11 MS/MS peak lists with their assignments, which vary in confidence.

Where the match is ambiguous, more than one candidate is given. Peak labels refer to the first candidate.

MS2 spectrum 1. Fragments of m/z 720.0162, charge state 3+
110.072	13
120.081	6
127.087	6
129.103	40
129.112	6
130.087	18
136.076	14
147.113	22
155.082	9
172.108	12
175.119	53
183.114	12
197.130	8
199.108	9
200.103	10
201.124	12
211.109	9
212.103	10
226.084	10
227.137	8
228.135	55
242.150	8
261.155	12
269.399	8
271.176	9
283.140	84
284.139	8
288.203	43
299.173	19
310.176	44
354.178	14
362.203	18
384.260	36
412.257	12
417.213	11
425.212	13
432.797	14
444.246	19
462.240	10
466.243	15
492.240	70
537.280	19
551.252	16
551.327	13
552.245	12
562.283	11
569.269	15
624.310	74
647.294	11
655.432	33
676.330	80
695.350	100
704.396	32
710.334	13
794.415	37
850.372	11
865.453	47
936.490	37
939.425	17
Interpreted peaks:
y1 +R 175.12
y3 +YQ 466.24
y4 +A 537.28
y5 +S 624.31
y6 +A 695.35
y7 +V 794.42
y8 +A 865.45
y9 +A 936.49
b7 569.27
b11 939.43
b7-H2O 551.25
b7-NH3 552.25
b10-H2O 850.37
internal AGA 200.10
internal AAV 242.15
internal PNA 283.14
internal APGQ 354.18
internal PGQAA 425.21
immonium Y 136.08
Possible peptides:
1) SPNAGAAPDSAPGQAAVASAYQR via the M+1 peak - fairly confident, 90%

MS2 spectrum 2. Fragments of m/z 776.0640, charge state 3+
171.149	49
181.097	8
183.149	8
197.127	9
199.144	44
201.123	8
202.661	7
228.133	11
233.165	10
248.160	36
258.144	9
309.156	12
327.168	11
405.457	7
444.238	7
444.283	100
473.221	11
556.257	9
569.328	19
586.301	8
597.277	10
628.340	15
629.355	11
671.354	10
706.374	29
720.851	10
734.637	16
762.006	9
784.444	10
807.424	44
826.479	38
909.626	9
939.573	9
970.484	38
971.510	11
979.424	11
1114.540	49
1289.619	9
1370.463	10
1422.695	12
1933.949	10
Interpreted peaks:
y2 +TK 248.16
y4 +PV 444.28
y6 +FD 706.37
y7 +T 807.42
y8 +Y 970.48
y10 +GS 1114.54
y13++ +PTQ 720.85
b2 +VV 199.14
b6 671.35
b7 +L 784.44
y13-H2O 1422.70
a2 171.15
internal PV 197.13
internal VT 201.12
internal LN 228.13
internal PTQ-H2O 309.16
internal PTQ 327.17
Possible peptides:
1) VVLNMNLTPTQGSYTFDPVTK via the M+1 peak - fairly confident, 90%

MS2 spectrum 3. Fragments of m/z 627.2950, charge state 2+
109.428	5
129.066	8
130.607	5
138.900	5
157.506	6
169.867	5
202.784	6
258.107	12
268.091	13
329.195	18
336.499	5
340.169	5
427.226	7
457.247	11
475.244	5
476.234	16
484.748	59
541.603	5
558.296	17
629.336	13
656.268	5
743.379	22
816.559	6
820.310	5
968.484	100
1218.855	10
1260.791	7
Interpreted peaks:
y3 +PGR 329.20
y5 +GA 457.25
y6 +T 558.30
y7 +A 629.34
y8 +N 743.38
y10 +PQ 968.48
y10++ 484.75
y9-H2O++ 427.23
y10-NH3++ 476.23
b2-H2O 268.09
a1 129.07
a2 258.11
Possible peptides:
1) (ac)-NEPQNATGAPGR - confident, 99%

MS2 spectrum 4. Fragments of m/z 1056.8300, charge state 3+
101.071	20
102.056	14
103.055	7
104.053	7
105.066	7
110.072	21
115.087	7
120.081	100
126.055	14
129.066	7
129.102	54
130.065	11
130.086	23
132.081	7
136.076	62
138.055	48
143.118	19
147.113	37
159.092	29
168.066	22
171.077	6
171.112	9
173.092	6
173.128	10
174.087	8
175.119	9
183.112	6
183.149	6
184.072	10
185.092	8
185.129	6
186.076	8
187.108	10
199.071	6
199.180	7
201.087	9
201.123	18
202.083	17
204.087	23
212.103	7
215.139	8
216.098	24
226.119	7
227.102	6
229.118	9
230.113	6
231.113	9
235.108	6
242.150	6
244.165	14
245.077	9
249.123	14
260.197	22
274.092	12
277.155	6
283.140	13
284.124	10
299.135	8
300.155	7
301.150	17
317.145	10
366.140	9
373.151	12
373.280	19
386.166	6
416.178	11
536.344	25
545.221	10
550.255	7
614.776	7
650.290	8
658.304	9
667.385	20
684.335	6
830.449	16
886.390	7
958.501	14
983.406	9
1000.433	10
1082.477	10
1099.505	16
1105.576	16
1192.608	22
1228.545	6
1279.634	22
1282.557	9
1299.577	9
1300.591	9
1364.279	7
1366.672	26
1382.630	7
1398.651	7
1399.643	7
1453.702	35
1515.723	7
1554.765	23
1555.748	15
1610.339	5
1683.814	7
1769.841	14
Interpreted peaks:
y1 +K 147.11
y2 +L 260.20
y3 +L 373.28
y4 +Y 536.34
y5 +M 667.39
y6 +Y 830.45
y7 +Q 958.50
y8 +F 1105.58
y9 +S 1192.61
y10 +S 1279.63
y11 +S 1366.67
y12 +S 1453.70
y13 +T 1554.77
y15 +SQ 1769.84
b2 +NS 202.08
b3 +V 301.15
b4 +D 416.18
b5 +E 545.22
b6 +L 658.30
b8 +NN 886.39
b9 +N 1000.43
b10 +V 1099.51
b11 +E 1228.55
b12 +A 1299.58
b13 +V 1398.65
y1-H2O 129.10
y1-NH3 130.09
b2-H2O 184.07
b3-H2O 283.14
b3-NH3 284.12
b9-NH3 983.41
b10-NH3 1082.48
b12-NH3 1282.56
a2 174.09
internal AV-CO 143.12
internal AV 171.11
internal EA-CO 173.09
internal SV 187.11
internal EA 201.09
internal VE-CO 201.12
internal QT-H2O 212.10
internal SQ 216.10
internal VE 229.12
internal QT 230.11
internal SF 235.11
internal DE 245.08
internal YL 277.16
internal SQT-H2O 299.14
internal VEA 300.16
internal SQT 317.15
immonium Q 101.07
immonium E 102.06
immonium M 104.05
immonium F 120.08
immonium Y 136.08
b13 isotope 1399.64
Possible peptides:
1) NSVDELNNNVEAVSQTSSSSFQYMYLLK via the M+1 peak - fairly confident, 85%

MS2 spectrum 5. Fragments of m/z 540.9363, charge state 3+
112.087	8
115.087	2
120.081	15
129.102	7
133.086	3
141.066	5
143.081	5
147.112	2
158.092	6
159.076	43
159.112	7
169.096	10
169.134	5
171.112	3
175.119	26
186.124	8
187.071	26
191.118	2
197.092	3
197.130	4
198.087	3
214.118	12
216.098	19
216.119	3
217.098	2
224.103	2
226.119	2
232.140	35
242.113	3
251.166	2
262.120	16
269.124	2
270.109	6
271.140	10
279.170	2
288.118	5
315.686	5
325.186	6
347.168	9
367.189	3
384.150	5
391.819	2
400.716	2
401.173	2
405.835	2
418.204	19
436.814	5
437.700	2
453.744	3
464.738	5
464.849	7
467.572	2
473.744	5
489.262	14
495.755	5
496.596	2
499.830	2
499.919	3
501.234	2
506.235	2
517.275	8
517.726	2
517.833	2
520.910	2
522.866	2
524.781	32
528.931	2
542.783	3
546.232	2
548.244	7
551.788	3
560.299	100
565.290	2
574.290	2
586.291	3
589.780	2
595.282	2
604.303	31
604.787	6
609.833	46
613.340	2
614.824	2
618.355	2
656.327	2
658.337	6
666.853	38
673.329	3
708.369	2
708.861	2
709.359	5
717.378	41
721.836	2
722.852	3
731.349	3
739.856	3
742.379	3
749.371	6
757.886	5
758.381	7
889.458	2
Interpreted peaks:
y1 +R 175.12
y4++ +AVR 251.17
y5++ +E 315.69
y7++ +FE 453.74
y8++ +A 489.26
y9++ +A 524.78
y10++ +A 560.30
y11++ +V 609.83
y12++ +N 666.85
y13++ +T 717.38
b2 +DA 187.07
b3 +T 288.12
b5 +NV 501.23
y1-NH3 158.09
y5-NH3 613.34
y6-NH3 742.38
y7-NH3 889.46
y10-NH3++ 551.79
y12-NH3++ 658.34
y13-H2O++ 708.37
y13-NH3++ 708.86
b3-H2O 270.11
b4-H2O 384.15
a2 159.08
internal AA-CO 115.09
internal AA 143.08
internal VA 171.11
internal NV-CO 186.12
internal TN-H2O 198.09
internal NV 214.12
internal TN 216.10
immonium R-NH3 112.09
immonium F 120.08
y13-NH3++ isotope 709.36
Possible peptides:
1) DATNVAAAFEEAVRR via the M+1 peak - fairly confident, 90%

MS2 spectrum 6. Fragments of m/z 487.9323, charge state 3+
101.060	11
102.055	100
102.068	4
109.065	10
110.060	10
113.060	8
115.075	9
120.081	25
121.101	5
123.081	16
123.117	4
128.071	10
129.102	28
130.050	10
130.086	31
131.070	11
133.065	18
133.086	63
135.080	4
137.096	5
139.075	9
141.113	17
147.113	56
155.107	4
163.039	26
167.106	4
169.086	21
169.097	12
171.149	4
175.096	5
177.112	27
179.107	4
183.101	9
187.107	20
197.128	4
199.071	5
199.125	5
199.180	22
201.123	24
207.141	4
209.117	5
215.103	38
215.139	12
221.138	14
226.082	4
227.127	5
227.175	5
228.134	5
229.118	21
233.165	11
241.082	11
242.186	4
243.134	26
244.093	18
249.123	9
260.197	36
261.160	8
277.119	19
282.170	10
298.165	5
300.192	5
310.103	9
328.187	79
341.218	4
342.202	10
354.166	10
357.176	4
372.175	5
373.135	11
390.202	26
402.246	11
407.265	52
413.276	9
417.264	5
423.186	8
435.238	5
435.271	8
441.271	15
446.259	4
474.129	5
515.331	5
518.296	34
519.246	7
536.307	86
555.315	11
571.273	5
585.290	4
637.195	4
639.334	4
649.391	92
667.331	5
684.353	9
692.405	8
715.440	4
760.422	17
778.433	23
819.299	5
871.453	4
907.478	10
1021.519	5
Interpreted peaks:
y1 +K 147.11
y2 +L 260.20
y3 +F 407.27
y4 +E 536.31
y5 +I 649.39
y6 +E 778.43
y7 +Q(deam) 907.48
y8 +N 1021.52
b2 +VD 215.10
b3 +L 328.19
b4 +L 441.27
b5 +N 555.32
b6 +Q(deam) 684.35
y1-H2O 129.10
y1-NH3 130.09
y2-H2O 242.19
y4-H2O 518.30
y6-H2O 760.42
b6-NH3 667.33
a2 187.11
a3 300.19
a4 413.28
internal LL-CO 199.18
internal DL-CO 201.12
internal EI-CO 215.14
internal LL 227.18
internal LN 228.13
internal DL 229.12
internal FL-CO 233.17
internal EI 243.13
internal NQ(deam) 244.09
internal EF-CO 249.12
internal FL 261.16
internal EF 277.12
internal LLN 341.22
internal DLL 342.20
internal Q(deam)EI-H2O 354.17
internal LNQ(deam) 357.18
internal Q(deam)EI 372.18
internal NQ(deam)E 373.14
internal IEF 390.20
internal EIEF 519.25
immonium E 102.06
immonium F 120.08
Possible peptides:
1) VDLLNQ(deam)EIEFLK - fairly confident, 95%

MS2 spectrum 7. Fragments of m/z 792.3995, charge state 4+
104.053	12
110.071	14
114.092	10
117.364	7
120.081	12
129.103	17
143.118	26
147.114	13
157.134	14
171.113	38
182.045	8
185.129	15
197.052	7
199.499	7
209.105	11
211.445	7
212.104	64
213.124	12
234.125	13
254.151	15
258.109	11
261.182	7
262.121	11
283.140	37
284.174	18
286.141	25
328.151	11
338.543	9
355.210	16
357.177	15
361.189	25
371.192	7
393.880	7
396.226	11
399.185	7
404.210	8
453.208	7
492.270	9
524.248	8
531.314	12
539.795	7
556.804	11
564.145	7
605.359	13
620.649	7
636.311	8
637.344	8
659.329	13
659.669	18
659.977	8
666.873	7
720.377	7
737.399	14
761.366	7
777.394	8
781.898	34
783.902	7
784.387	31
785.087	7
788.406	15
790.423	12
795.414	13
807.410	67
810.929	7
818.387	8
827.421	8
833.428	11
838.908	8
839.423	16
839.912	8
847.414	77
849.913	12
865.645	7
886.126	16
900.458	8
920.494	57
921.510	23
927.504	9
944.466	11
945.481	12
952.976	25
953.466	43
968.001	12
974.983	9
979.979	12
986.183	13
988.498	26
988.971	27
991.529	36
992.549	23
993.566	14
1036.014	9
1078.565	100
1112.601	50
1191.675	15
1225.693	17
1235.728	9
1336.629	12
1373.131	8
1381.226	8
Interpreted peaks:
y1 +K 147.11
y2 +H 284.17
y3 +A 355.21
y4 +H 492.27
y5 +L 605.36
y6 +D 720.38
y7 +S 807.41
y7++ 404.21
y8 +L 920.49
y9 +A 991.53
y10 +S 1078.57
y10++ 539.80
y14++ 737.40
y19++ 1036.01
b1 +(ac)-K 171.11
b13++ 666.87
b15++ +DD 781.90
b16++ +M 847.41
b18++ +PN 952.98
b19++ +A 988.50
b19+++ 659.33
y1-H2O 129.10
b16-NH3++ 838.91
b18-NH3++ 944.47
b19-NH3++ 979.98
a1 143.12
internal AL-CO 157.13
internal AL 185.13
internal AH 209.11
internal PN 212.10
internal ADA 258.11
internal PNA 283.14
internal VAD 286.14
internal VADA 357.18
internal ADAL 371.19
internal PNAL 396.23
internal SDLH 453.21
immonium M 104.05
immonium H 110.07
b19+++ isotope 659.67
Possible peptides:
1) (ac)-KVADALTNAVAHVDDMPNALSALSDLHAHK - confident, 99%

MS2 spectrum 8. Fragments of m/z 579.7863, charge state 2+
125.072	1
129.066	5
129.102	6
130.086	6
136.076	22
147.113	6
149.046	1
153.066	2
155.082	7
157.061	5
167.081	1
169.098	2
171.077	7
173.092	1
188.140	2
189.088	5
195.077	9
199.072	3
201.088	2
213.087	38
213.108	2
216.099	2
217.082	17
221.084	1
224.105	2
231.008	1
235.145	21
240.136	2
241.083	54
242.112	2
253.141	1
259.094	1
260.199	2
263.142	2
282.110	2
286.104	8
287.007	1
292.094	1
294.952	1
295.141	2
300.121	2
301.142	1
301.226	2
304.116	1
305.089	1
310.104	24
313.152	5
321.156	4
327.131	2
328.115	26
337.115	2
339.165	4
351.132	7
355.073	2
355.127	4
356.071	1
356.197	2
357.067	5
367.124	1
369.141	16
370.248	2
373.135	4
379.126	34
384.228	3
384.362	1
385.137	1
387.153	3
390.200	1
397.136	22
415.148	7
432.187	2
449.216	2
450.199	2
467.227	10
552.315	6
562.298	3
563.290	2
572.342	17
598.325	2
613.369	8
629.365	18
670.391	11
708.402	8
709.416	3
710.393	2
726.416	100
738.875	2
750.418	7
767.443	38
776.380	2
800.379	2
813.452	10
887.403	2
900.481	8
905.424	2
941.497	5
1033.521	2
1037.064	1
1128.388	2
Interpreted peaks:
y1 +K 147.11
y2 +I 260.20
y5 +PSQ 572.34
y6 +G 629.37
y7 +P 726.42
y8 +S 813.45
y9 +S 900.48
b2 +(ac)-TD 259.09
y1-H2O 129.10
y1-NH3 130.09
y3-H2O 370.25
y7-H2O 708.40
b2-H2O 241.08
b3-H2O 328.12
b4-H2O 415.15
internal SPG-H2O 224.11
internal SPG 242.11
internal PSQ-H2O 295.14
internal PSQ 313.15
internal SPGP 339.17
internal DSSP 387.15
internal PGPSQ 467.23
Possible peptides:
1) (ac)-TDSSPGPSQIK - confident, 99%

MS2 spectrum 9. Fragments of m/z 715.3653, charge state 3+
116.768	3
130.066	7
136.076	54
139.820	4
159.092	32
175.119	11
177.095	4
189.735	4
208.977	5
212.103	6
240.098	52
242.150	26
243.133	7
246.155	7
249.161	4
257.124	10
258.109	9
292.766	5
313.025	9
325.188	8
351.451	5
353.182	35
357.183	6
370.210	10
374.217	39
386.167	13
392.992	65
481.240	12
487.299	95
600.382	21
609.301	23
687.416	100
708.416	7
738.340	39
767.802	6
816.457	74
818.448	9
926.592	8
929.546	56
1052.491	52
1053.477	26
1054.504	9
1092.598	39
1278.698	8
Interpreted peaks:
y1 +R 175.12
y2 +A 246.16
y3 +Q 374.22
y4 +I 487.30
y5 +L 600.38
y6 +S 687.42
y7 +E 816.46
y8 +L 929.55
y9 +Y 1092.60
y10 +W 1278.70
b2 +(pyro)-QQ 240.10
b3 +L 353.18
b4 +Q 481.24
b5 +Q 609.30
b6 +E 738.34
b8 +QW 1052.49
y3-NH3 357.18
a2 212.10
a3 325.19
internal QL 242.15
internal LE 243.13
internal QQ 257.12
internal QE 258.11
internal QLQ 370.21
internal QQE 386.17
immonium Y 136.08
immonium W 159.09
Possible peptides:
1) (pyro)-QQLQQEQWYLESLIQAR - confident, 99%

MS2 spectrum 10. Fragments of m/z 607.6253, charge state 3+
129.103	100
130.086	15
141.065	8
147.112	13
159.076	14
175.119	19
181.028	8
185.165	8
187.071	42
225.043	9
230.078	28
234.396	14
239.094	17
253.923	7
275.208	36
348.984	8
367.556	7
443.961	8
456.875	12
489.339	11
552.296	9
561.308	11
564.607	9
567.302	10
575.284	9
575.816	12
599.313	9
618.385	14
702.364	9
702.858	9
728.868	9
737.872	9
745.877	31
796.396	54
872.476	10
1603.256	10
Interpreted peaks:
y1 +K 147.11
y2 +K 275.21
y4 +TI 489.34
y5 +E 618.39
y12++ 702.36
y13++ +S 745.88
y14++ +T 796.40
b2 +(carb)-GE 230.08
y1-H2O 129.10
y1-NH3 130.09
Possible peptides:
1) (carb)-GETSGRVDDNEETIKK - fairly confident, 90%

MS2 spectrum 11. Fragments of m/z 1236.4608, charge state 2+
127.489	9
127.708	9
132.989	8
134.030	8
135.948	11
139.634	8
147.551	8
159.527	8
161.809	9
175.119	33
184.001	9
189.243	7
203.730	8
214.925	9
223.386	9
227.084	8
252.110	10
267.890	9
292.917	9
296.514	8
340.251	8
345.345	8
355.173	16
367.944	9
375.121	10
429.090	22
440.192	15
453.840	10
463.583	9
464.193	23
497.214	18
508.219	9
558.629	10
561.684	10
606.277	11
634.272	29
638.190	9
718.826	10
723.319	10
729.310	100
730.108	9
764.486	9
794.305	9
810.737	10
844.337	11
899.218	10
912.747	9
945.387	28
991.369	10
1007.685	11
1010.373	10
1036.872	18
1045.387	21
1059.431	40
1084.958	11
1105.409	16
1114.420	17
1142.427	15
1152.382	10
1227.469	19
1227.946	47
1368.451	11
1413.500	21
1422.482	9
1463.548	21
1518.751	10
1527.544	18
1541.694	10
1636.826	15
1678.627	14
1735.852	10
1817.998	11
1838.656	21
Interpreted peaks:
y1 +R 175.12
y3 +C(cam)E 464.19
y6 +GAH 729.31
y7 +D 844.34
y8 +T 945.39
y9 +N 1059.43
y12 +C(cam)Q(deam)D 1463.55
y14 +TN 1678.63
y15 +C(cam) 1838.66
y18++ +GGH 1045.39
y20++ +GH 1142.43
b5 440.19
b6 +G 497.21
b7 +H 634.27
b8 +C(cam) 794.31
b13 1413.50
b14 +N 1527.54
y18-NH3++ 1036.87
y19-NH3++ 1105.41
a7 606.28
prec-H2O++ 1227.47
prec-NH3++ 1227.95
internal GHG 252.11
Possible peptides:
1) STGHGGHC(cam)TNC(cam)Q(deam)DNTDGAHC(cam)ER - leaning, 75%
2) STGHGGHC(cam)TN(deam)C(cam)QDNTDGAHC(cam)ER - doubtful, 25%
The doubt is over which residue is modified.

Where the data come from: Sample origin: Homo sapiens. Proteins were cut into peptides with trypsin. Spectra were acquired by HCD fragmentation.